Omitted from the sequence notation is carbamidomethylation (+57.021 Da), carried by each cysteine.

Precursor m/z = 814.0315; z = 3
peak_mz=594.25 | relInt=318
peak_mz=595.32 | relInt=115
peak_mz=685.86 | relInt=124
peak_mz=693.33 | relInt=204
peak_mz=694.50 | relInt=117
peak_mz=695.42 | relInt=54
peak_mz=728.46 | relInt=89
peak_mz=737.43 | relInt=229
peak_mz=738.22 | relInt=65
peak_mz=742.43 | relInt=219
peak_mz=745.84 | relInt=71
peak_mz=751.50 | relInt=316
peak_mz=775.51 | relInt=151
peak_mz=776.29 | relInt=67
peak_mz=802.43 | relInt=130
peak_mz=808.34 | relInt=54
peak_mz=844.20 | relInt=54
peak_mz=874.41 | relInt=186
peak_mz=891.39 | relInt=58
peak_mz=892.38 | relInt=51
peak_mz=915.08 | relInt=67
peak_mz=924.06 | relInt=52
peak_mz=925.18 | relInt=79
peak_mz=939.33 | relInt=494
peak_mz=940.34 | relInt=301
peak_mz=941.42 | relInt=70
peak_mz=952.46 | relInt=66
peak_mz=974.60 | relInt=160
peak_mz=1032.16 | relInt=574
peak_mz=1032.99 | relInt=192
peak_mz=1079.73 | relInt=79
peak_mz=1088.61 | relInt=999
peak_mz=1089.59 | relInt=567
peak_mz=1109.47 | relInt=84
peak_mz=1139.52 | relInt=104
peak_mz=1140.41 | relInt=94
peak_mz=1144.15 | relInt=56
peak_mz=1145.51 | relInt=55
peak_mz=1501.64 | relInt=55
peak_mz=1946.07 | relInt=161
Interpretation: YTIDCTHPVEDGIMDVGNFEK [99%]
Chemical formula: C105H158N26O37S2
Precursor error: +0.2 ppm
Share of listed intensity explained: 68%
Bonds covered: 11 of 20
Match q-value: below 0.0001
Marked peaks: 594.25 = y5, 595.32 = y5 iso1, 685.86 = b12-H2O^2+, 693.33 = y6, 694.50 = y6 iso1, 742.43 = b13-H2O^2+, 751.50 = b13^2+, 775.51 = y14^2+, 808.34 = y7, 844.20 = y15^2+, 874.41 = b15^2+, 891.39 = b7, 915.08 = b16-H2O^2+, 924.06 = b16^2+, 939.33 = y8, 940.34 = y8 iso1, 952.46 = b17^2+, 974.60 = y17^2+, 1032.16 = y18^2+, 1088.61 = y19^2+, 1109.47 = y10, 1501.64 = b13

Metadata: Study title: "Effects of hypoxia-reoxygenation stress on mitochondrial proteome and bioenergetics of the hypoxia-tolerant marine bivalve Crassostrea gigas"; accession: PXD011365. Species sampled: Magallana gigas. Conditions of this sample: material: gill mitochondria; extract: phosphoprotein-enriched mitochondrial proteins. Proteins were digested with trypsin. The experiment used CID for fragmentation. Expect fragment mass errors of up to 0.5 m/z.